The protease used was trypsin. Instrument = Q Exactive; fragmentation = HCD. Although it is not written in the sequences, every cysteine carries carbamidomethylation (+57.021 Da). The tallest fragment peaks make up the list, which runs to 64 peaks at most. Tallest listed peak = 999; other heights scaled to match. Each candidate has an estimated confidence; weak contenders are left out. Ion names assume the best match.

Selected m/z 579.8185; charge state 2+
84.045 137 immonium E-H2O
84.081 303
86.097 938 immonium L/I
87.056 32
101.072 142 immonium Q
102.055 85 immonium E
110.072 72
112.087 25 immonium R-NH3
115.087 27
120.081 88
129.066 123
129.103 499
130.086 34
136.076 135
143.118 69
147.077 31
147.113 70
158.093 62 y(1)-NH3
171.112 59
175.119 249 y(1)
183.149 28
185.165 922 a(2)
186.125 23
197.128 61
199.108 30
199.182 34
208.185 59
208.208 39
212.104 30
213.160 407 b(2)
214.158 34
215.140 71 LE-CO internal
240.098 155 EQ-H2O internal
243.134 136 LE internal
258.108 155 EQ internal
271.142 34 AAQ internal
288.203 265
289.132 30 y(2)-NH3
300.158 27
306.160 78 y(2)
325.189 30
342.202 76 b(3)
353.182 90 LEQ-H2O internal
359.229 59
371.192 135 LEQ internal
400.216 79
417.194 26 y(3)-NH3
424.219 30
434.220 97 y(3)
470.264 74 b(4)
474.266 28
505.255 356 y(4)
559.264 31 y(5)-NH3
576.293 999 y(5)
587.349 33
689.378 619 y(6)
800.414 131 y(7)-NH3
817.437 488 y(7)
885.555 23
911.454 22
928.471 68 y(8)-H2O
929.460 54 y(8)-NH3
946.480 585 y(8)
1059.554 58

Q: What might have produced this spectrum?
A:
* VLEQIAAQMR | 99%

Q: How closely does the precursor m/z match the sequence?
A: theoretical_mz=579.8186; error=-0.2 ppm.